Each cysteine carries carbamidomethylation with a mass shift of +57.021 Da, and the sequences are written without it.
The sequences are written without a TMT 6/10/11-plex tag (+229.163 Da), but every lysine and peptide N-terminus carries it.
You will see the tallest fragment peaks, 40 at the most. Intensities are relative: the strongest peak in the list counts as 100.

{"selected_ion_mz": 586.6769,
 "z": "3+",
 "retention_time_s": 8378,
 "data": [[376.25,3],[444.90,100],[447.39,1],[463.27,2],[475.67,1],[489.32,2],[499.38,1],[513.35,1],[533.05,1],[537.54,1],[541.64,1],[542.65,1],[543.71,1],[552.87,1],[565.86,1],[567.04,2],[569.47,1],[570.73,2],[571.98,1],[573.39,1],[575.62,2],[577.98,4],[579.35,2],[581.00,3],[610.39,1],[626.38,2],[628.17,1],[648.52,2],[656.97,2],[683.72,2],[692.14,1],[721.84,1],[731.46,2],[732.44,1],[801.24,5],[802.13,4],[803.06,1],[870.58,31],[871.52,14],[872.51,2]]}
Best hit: KWDPFYSK
Probability: 0.98
Competing matches: none close
Modifications: only the fixed ones; Chemical formula: C77[13C]12H131N14[15N]3O19; Monoisotopic mass: 1757.0121 Da; Measured neutral mass: 1757.009 Da; Residues whose order the peaks leave open: K1-D3, P4-F5
Peaks accounted for:
376.25 → y1
444.90 → b3++
463.27 → y2
567.04 → b5++
581.00 → precursor-H2O+++
648.52 → b6++
870.58 → y5

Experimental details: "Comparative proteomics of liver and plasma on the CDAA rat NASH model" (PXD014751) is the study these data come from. The sample was obtained from Rattus norvegicus. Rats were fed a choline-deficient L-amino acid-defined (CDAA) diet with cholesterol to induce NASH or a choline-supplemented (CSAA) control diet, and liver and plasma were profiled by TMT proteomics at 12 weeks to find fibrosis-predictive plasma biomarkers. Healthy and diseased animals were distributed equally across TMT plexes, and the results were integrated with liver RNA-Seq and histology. Recorded for this sample: strain: Han Wistar (RjHan:WI); time: 12 weeks on diet; diet: CDAA and CSAA animals mixed in one TMT plex. Digested with trypsin. The fragmentation method was CID, and the measurements were made on Orbitrap Fusion Lumos. Low-resolution MS/MS; allow 0.5 m/z on fragment masses.